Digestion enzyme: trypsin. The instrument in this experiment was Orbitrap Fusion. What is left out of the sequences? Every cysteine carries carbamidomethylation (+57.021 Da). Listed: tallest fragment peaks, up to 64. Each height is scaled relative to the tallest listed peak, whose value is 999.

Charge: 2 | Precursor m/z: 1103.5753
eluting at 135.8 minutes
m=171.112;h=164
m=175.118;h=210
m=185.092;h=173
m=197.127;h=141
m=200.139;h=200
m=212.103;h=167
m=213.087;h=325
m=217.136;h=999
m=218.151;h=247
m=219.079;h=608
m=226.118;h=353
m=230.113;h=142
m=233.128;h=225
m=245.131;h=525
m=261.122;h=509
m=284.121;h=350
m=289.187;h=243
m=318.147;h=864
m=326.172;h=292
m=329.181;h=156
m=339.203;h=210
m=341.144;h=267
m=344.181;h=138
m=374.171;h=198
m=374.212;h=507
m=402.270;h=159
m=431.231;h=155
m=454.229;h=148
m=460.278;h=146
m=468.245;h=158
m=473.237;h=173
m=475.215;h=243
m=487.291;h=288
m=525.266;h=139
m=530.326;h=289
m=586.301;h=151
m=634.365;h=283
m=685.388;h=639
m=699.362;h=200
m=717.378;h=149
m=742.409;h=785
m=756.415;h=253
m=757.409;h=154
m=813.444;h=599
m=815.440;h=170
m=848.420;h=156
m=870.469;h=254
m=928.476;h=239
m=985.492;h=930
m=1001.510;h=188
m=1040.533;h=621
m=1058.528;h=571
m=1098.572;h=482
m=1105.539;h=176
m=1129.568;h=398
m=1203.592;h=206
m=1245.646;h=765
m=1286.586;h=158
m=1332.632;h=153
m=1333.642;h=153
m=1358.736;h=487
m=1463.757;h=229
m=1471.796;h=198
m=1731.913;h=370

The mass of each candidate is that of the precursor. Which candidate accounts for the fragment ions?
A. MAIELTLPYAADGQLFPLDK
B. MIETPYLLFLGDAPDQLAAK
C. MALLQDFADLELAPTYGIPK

B (MIETPYLLFLGDAPDQLAAK).

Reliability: 0.99
Fragment assignments:
* 218.151 = y2
* 289.187 = y3
* 402.270 = y4
* 530.326 = y5
* 742.409 = y7
* 813.444 = y8
* 928.476 = y9
* 985.492 = y10
* 1098.572 = y11
* 1245.646 = y12
* 1358.736 = y13
* 1471.796 = y14
* 1731.913 = y16
* 245.131 = b2
* 374.171 = b3
* 475.215 = b4
* 848.420 = b7
* 200.139 = y2-H2O
* 217.136 = a2
* 284.121 = int. DAP
* 326.172 = int. IET-H2O
* 341.144 = int. PDQ
* 344.181 = int. IET
* 454.229 = int. PDQL
* 487.291 = int. PYLL
* 525.266 = int. PDQLA
Looks chimeric with: SMVLPDIFIDQSSPADMYAVAGMNAPQIEAK (3+), giving b2 219.079, b3 318.147, b4 431.231, y4 460.278, y6 685.388, y8 870.469, y9 1001.510, y10 1058.528, y11 1129.568